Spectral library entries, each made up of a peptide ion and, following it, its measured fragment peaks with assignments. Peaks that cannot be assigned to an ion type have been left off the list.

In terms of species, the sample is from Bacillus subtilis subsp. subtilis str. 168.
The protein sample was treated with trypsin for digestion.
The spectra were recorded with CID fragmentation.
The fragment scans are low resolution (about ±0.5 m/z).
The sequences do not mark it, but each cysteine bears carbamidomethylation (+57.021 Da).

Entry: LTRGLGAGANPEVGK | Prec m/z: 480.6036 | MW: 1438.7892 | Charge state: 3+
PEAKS
{204.08, 44} = y2,
{265.21, 105} = y5^2,
{303.23, 66} = y3,
{322.22, 198} = y6^2,
{363.84, 84} = b8^2,
{390.35, 204} = b9-H2O^2,
{399.28, 303} = b9^2,
{421.89, 86} = y9^2,
{456.38, 773} = b10^2,
{529.29, 999} = y5,
{530.30, 164} = y5+i,
{541.38, 101} = b5,
{569.46, 74} = b12^2,
{580.39, 98} = b6-H2O,
{598.36, 375} = b6,
{599.38, 118} = b6+i,
{613.50, 73} = y13^2,
{618.79, 101} = b13^2,
{643.33, 627} = y6,
{644.34, 115} = y6+i,
{669.37, 300} = b7,
{670.49, 98} = b7+i,
{714.45, 106} = y7,
{771.39, 190} = y8,
{772.44, 43} = y8+i,
{797.59, 114} = b9,
{798.49, 44} = b9+i,
{911.47, 58} = b10
Estimated probability: 99%

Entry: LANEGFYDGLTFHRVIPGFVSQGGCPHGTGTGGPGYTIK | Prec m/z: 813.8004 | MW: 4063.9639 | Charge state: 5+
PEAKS
{611.62, 226} = y19^3,
{744.92, 196} = y23^3,
{774.58, 223} = b21^3 or y8-H2O,
{780.66, 508} = y16^2,
{916.73, 999} = y19^2,
{967.41, 235} = b9,
{1051.62, 72} = y11,
{1068.38, 709} = b19^2 or y22^2,
{1116.87, 272} = y23^2,
{1117.99, 700} = b20^2
Estimated probability: 98%